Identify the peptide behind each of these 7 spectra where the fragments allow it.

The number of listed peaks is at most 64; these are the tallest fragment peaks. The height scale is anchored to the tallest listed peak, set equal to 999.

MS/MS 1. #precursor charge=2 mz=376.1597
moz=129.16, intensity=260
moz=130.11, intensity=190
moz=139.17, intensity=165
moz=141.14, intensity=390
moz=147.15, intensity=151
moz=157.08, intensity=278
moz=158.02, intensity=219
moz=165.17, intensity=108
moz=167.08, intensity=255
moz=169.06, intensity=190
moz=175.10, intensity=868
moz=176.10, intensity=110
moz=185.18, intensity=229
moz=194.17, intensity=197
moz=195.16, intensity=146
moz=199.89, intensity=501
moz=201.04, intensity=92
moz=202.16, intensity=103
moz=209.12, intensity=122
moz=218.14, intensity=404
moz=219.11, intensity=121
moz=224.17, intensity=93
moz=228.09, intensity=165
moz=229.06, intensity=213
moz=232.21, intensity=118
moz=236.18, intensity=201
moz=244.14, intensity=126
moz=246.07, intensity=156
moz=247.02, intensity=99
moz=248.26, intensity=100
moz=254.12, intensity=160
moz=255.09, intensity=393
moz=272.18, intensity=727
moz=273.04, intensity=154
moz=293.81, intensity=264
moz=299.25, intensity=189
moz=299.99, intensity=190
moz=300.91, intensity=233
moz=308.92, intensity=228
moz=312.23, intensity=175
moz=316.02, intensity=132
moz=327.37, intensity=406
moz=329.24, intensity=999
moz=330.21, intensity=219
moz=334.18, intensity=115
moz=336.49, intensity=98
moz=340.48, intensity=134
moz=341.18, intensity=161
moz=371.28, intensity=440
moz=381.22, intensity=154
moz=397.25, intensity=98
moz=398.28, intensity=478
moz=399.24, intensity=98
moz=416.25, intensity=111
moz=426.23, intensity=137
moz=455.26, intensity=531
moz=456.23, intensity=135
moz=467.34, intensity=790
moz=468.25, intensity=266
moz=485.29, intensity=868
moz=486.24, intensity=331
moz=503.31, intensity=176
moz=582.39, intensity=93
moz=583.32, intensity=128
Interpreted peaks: 141.14 a_2, 157.08 y_1-H2O, 169.06 b_2, 175.10 y_1, 232.21 y_2, 327.37 precursor-H3PO4++, 329.24 y_3, 416.25 y_4, 485.29 y_5-H3PO4, 486.24 y_5-H3PO4 13C, 582.39 y_6-H3PO4, 583.32 y_5
Shortlist:
1. APS(ph)SPGR (70%)
2. APSS(ph)PGR (30%)
Protein: Hepatic and glial cell adhesion molecule (Hepacam, Q640R3); Species: Mus musculus; Precursor neutral mass: 750.305 Da

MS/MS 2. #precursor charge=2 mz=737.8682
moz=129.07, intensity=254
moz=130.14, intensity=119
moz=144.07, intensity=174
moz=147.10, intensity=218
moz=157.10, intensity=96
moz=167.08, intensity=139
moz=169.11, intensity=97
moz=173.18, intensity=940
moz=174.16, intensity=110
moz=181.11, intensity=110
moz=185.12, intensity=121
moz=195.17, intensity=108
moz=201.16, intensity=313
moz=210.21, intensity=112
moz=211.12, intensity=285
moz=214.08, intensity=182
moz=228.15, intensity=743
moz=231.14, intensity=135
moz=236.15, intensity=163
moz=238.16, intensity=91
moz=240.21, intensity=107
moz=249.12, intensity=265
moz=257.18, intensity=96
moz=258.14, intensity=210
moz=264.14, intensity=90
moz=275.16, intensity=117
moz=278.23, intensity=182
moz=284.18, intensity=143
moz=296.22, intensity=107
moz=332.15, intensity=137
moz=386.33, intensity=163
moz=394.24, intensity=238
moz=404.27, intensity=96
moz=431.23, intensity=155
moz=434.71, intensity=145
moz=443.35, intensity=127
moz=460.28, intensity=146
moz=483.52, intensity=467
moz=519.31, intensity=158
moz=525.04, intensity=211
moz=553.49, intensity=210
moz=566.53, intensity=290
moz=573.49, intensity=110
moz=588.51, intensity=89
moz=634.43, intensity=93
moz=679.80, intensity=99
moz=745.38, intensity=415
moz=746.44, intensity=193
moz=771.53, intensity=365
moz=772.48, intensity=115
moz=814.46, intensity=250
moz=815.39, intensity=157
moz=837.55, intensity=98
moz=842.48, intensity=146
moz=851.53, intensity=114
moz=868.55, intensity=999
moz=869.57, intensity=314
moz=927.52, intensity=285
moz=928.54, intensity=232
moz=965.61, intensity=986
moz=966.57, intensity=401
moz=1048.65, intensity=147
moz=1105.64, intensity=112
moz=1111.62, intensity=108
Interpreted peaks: 147.10 y_1, 210.21 b_2-H2O, 211.12 b_2-NH3, 228.15 b_2, 257.18 y_2-H2O, 275.16 y_2, 332.15 y_3, 386.33 y_7++, 460.28 y_4, 483.52 y_9++, 525.04 y_10-H3PO4++, 573.49 y_5, 771.53 y_7, 772.48 y_7 13C, 851.53 y_8-NH3, 868.55 y_8, 869.57 y_8 13C, 965.61 y_9, 966.57 y_9 13C, 1048.65 y_10-H3PO4
Shortlist:
1. VQTT(ph)PPPTIQGQK (85%)
2. VQT(ph)TPPPTIQGQK (15%)
Mods: phosphorylation on T4; Molecular formula: C61H104N17O23P; Calculated mass: 1473.7229 Da; Protein: AP2-associated protein kinase 1 (Aak1, Q3UHJ0); Species: Mus musculus; Precursor neutral mass: 1473.722 Da

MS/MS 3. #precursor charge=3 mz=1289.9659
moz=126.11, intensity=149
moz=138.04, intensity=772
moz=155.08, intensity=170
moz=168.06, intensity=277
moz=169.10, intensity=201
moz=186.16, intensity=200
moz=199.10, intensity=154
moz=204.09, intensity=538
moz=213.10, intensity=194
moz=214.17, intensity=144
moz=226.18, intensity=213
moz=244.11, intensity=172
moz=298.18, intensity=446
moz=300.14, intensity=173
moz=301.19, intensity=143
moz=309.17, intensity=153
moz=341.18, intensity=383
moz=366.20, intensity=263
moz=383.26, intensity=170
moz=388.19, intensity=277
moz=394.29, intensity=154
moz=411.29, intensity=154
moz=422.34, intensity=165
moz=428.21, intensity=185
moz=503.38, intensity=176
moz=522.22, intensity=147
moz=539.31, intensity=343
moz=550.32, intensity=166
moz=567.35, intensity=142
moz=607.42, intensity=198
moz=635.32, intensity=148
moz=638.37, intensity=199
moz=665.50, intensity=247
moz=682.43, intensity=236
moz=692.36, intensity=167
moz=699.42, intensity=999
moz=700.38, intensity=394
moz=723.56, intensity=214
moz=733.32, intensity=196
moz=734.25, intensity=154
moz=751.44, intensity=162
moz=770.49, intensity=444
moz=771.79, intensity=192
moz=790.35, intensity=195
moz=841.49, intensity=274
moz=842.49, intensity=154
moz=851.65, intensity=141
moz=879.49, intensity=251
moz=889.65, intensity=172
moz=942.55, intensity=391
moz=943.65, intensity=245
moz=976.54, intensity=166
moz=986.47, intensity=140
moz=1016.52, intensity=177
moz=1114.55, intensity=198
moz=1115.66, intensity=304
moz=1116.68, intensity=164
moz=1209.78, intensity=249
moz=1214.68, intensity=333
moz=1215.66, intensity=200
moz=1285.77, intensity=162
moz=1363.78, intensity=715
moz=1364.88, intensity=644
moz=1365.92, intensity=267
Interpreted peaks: nothing assigned
Shortlist: no confident match
Precursor neutral mass: 3866.876 Da

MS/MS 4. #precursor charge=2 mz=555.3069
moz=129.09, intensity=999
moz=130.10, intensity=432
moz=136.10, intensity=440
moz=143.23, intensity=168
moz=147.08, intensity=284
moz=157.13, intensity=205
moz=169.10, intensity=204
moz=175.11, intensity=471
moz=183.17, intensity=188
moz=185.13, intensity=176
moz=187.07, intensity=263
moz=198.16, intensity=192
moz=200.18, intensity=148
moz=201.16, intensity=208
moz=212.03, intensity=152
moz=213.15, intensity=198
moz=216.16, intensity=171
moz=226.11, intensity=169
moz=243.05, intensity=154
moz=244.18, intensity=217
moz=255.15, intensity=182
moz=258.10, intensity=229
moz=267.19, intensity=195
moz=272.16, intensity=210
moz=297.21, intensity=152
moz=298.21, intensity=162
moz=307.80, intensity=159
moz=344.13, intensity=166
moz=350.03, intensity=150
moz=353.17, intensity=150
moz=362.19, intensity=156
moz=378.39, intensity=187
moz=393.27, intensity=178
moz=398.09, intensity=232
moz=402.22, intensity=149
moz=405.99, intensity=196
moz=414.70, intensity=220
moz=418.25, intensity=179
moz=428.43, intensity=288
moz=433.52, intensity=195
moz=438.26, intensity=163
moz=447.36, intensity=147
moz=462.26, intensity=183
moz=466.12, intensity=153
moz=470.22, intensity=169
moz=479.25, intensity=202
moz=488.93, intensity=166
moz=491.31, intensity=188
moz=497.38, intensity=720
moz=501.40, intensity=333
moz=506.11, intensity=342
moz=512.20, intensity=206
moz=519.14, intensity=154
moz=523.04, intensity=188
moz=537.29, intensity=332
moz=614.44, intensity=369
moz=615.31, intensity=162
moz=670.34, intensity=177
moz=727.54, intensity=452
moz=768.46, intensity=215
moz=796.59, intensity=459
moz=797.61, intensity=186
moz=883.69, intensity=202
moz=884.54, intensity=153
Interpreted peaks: 157.13 y_1-H2O, 175.11 y_1, 198.16 b_2-H2O, 216.16 b_2, 272.16 y_2-NH3, 307.80 y_5++, 479.25 b_4-NH3, 491.31 y_8++, 501.40 y_4, 506.11 precursor-H3PO4++, 614.44 y_5, 615.31 y_5 13C, 727.54 y_6, 796.59 y_7-H3PO4, 797.61 y_7-H3PO4 13C, 883.69 y_8-H3PO4
Shortlist:
1. KSS(ph)IIIVNR (95%)
Mods: phosphorylation on S3; Molecular formula: C45H85N14O16P; Calculated mass: 1108.6006 Da; Protein: 2-hydroxyacyl-CoA lyase 2 (Ilvbl, Q8BU33); Species: Mus musculus; Precursor neutral mass: 1108.599 Da

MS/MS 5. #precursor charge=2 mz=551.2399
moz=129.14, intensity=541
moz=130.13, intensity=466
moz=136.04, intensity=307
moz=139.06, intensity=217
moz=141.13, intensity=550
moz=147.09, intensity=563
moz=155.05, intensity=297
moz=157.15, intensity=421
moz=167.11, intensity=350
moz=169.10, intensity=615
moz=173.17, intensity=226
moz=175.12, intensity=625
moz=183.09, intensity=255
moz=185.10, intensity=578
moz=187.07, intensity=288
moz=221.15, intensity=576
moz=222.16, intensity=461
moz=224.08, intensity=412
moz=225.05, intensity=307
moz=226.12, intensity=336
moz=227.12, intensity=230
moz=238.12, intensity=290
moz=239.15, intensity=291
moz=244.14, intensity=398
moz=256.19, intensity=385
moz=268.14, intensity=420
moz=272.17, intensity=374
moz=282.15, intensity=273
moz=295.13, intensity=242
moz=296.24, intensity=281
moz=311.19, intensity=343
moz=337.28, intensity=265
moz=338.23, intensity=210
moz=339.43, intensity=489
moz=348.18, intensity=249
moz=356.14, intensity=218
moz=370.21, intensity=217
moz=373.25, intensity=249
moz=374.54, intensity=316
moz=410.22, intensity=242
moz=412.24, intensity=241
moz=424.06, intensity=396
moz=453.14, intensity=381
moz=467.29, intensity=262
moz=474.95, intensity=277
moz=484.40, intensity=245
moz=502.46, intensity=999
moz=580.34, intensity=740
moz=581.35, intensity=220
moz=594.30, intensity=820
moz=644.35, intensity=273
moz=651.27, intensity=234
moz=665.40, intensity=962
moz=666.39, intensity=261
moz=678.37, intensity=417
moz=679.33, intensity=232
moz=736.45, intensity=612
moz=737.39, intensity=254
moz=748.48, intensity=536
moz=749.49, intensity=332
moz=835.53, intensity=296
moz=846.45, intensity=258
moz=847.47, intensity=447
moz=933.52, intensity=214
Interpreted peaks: 157.15 y_1-H2O, 167.11 b_2-H3PO4, 175.12 y_1, 268.14 b_3-H3PO4, 348.18 b_3-H2O, 373.25 y_3-NH3, 410.22 b_5-H3PO4, 467.29 b_6-H3PO4, 502.46 precursor-H3PO4++, 594.30 y_5, 665.40 y_6, 666.39 y_6 13C, 736.45 y_7, 737.39 y_7 13C
Shortlist:
1. S(ph)PTAAGFSQR (70%)
2. SPT(ph)AAGFSQR (25%)
Protein: C-Jun-amino-terminal kinase-interacting protein 3 (Mapk8ip3, Q9ESN9); Species: Mus musculus; Precursor neutral mass: 1100.465 Da

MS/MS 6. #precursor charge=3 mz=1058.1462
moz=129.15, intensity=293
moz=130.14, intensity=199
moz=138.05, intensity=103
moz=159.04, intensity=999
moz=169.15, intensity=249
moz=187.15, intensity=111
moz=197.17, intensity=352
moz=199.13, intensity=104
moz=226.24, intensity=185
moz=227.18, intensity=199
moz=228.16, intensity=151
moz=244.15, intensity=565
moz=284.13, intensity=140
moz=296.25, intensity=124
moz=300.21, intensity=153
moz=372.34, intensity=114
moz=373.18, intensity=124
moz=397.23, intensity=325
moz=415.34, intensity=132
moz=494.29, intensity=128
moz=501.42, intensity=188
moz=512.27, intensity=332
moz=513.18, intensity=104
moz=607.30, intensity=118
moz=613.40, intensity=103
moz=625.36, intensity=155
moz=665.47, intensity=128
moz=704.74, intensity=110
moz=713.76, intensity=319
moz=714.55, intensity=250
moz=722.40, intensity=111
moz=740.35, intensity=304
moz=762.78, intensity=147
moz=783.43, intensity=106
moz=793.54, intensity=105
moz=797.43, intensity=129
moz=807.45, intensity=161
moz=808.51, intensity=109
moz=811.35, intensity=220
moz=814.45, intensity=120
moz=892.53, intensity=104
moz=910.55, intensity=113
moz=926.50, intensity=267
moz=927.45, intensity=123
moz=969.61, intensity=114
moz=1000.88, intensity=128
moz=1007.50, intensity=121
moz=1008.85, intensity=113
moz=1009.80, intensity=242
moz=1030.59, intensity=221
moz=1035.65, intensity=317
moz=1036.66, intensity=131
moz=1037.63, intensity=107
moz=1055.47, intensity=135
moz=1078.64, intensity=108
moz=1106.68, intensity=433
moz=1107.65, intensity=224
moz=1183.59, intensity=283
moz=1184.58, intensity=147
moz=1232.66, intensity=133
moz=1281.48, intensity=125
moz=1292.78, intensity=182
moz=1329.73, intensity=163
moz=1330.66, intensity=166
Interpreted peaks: 159.04 imm W, 169.15 a_2, 197.17 b_2, 226.24 y_2-H2O, 244.15 y_2, 296.25 b_3, 372.34 y_3, 501.42 y_4, 713.76 y_18+++, 807.45 b_8, 808.51 b_8 13C, 814.45 y_7-H3PO4, 1030.59 y_9-H3PO4, 1035.65 b_10, 1036.66 b_10 13C, 1106.68 b_11, 1107.65 b_11 13C, 1183.59 y_20++, 1232.66 y_11-H3PO4, 1292.78 b_12, 1329.73 y_12-H3PO4, 1330.66 y_11
Shortlist:
1. VPVPEGLDLDAWINEPPSDSES(ph)EDEKPK (75%)
2. VPVPEGLDLDAWINEPPSDS(ph)ESEDEKPK (15%)
Protein: AP-3 complex subunit delta-1 (Ap3d1, O54774); Species: Mus musculus; Precursor neutral mass: 3171.417 Da

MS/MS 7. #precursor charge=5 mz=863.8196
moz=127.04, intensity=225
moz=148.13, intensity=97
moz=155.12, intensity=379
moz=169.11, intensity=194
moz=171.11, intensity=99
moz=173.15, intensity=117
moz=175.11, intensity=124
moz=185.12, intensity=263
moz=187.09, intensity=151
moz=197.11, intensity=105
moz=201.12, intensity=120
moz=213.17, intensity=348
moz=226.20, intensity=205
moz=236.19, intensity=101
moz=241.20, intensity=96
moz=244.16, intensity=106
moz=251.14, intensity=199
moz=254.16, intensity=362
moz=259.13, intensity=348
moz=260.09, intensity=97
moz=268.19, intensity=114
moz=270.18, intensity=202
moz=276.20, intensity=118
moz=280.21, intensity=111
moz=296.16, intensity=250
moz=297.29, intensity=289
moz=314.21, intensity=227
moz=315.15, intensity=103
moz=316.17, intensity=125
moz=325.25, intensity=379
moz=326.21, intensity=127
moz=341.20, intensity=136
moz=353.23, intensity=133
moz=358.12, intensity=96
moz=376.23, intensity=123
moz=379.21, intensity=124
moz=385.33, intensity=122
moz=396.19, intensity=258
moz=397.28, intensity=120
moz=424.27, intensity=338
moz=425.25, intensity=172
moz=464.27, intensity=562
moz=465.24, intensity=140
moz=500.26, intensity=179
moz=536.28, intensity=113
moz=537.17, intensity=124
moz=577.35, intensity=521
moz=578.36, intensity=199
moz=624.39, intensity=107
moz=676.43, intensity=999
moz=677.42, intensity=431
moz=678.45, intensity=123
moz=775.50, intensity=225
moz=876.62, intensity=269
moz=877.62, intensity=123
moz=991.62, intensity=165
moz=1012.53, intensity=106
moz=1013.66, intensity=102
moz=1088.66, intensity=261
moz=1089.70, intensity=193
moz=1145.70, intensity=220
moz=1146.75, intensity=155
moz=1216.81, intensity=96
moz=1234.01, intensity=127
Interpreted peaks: nothing assigned
Shortlist: unassigned
Precursor neutral mass: 4314.062 Da

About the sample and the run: The sample analysed here came from Mus musculus. Mass spectrometer used: Orbitrap Fusion Lumos. Low-resolution MS/MS; allow 0.5 m/z on fragment masses.